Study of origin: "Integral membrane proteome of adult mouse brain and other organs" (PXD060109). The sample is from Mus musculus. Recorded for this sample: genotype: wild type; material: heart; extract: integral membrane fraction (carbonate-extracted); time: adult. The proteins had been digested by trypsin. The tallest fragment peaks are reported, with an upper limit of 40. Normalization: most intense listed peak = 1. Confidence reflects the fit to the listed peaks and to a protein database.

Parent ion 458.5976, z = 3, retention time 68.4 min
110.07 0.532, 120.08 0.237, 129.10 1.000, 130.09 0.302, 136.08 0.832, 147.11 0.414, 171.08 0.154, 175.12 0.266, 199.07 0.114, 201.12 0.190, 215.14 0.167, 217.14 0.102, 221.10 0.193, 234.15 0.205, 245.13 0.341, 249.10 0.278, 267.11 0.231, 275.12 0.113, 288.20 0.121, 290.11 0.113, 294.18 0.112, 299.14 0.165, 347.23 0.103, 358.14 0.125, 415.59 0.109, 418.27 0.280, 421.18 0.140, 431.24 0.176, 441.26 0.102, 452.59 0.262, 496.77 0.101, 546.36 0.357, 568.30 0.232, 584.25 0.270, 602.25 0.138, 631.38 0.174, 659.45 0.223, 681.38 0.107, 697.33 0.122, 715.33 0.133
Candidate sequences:
1) EHTAYLIKALSK: 99%
Error: -0.3 ppm
Bond coverage: 9 of 11
Protein: Cytochrome b-c1 complex subunit 1, mitochondrial (Uqcrc1, Q9CZ13)
Species: Mus musculus
Residues the ladder does not order: T3-Y5
What each peak is: 147.11 -> y(1) | 234.15 -> y(2) | 347.23 -> y(3) | 418.27 -> y(4) | 546.36 -> y(5) | 659.45 -> y(6) | 415.59 -> y(11)+++ | 267.11 -> b(2) | 602.25 -> b(5) | 129.10 -> y(1)-H2O | 130.09 -> y(1)-NH3 | 201.12 -> y(4)-NH3++ | 249.10 -> b(2)-H2O | 584.25 -> b(5)-H2O | 697.33 -> b(6)-H2O | 452.59 -> precursor-H2O+++ | 110.07 -> immonium H | 136.08 -> immonium Y